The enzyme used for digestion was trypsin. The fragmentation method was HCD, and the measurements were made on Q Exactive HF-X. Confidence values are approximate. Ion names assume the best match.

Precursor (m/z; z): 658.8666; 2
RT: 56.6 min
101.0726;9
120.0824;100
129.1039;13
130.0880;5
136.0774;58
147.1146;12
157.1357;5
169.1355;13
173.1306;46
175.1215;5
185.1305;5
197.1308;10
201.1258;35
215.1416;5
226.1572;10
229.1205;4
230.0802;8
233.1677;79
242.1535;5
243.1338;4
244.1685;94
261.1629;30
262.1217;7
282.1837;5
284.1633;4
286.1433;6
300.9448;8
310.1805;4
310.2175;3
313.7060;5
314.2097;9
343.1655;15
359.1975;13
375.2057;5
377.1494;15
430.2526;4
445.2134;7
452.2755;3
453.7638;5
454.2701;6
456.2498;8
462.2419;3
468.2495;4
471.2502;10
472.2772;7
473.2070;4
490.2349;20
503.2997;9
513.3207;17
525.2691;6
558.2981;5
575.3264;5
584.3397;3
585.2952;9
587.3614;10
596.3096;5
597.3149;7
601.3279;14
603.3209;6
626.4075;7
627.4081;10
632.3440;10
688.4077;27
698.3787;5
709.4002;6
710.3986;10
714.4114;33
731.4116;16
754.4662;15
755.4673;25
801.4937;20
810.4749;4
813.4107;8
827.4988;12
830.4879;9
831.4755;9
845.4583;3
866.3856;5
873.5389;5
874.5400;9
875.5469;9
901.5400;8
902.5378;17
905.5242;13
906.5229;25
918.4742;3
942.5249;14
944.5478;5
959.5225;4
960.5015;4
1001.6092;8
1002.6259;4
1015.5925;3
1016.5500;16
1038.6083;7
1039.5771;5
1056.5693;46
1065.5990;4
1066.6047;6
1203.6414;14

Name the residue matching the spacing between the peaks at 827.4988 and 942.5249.
The match is aspartate (D): gap 115.0261, residue mass 115.0269.

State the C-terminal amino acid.
Lysine (K).

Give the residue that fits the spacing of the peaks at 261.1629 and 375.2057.
They sit 114.0428 apart, and that matches asparagine (N) (residue mass 114.0429).

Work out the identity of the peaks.
147.11 is y1, 244.17 is y2, 359.20 is y3, 472.28 is y4, 601.33 is y5, 714.41 is y6, 827.50 is y7, 942.52 is y8, 1056.57 is y9, 1203.64 is y10, 261.16 is b2, 375.21 is b3, 490.23 is b4, 603.32 is b5, 845.46 is b7, 129.10 is y1-18, 130.09 is y1-17, 226.16 is y2-18, 454.27 is y4-18, 810.47 is y7-17, 473.21 is b4-17, 233.17 is a2, 462.24 is a4, 575.33 is a5, 201.13 is internal-DI-28, 229.12 is internal-DI, 230.08 is internal-ND, 262.12 is internal-FN, 343.17 is internal-NDI, 377.15 is internal-FND, 456.25 is internal-NDIL, 471.25 is internal-DILE, 120.08 is imm F

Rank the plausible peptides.
IFNDILEIDPK, 99%

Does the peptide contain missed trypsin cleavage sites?
No site was missed.

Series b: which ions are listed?
b2, b3, b4, b5 and b7.

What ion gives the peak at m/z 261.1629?
At m/z 261.1629: b2, corresponding to the first 2 residues (IF), charge 1+.

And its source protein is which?
Tetratricopeptide repeat protein (KII88_07715, A0AB35G0Z8, Leuconostoc gelidum), residues 228 to 238 (shared; other genes: 2).